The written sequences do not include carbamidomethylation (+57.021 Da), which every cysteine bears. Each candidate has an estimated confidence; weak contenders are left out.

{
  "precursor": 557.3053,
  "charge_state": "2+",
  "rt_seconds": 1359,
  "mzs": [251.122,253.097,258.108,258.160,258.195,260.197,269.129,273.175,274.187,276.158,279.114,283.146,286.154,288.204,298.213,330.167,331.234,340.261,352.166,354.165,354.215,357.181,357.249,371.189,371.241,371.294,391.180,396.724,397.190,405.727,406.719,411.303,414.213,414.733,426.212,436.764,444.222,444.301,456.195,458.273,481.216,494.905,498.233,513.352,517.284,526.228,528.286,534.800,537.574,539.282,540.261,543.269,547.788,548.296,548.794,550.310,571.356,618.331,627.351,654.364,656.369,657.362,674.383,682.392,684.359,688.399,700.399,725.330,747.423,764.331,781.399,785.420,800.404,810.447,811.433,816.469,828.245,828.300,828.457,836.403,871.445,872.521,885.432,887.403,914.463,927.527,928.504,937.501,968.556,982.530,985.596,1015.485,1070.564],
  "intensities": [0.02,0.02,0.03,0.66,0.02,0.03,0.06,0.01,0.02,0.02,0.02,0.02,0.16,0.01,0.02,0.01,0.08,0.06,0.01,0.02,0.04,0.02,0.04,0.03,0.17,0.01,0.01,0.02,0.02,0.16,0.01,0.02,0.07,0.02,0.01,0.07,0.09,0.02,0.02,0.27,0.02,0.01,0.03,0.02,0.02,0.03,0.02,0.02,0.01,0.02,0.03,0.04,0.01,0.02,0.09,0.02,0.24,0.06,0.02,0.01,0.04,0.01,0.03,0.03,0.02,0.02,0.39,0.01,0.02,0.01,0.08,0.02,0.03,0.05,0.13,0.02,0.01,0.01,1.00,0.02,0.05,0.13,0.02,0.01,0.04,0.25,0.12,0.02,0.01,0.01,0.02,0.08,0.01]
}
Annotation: 274.187 y(2) +VR; 371.241 y(3) +P; 458.273 y(4) +S; 571.356 y(5) +L; 700.399 y(6) +E; 828.457 y(7) +Q; 414.733 y(7)++; 927.527 y(8) +V; 286.154 b(2) +WV; 414.213 b(3) +Q; 354.215 y(3)-NH3; 682.392 y(6)-H2O; 810.447 y(7)-H2O; 811.433 y(7)-NH3; 405.727 y(7)-H2O++; 397.190 b(3)-NH3; 526.228 b(4)-NH3; 258.160 a(2); 548.296 parent-H2O++; 548.794 parent-NH3++; 258.108 int(QE); 330.167 int(ELS)
Peptide matches: {"WVQELSPVR": "99%"}
Elemental formula: C51H80N14O14 | Cleavages seen: 7 of 8 | From protein: Polyketide synthase type I (MXAN_3619, Q1D6B7)

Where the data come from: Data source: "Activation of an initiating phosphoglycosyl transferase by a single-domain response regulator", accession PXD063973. Organism(s): Myxococcus xanthus DK 1622. Conditions of this sample: strain: DK1622 background; material: cells. The proteins were cleaved with trypsin. Spectra were acquired by HCD fragmentation; the instrument was Orbitrap Exploris 480.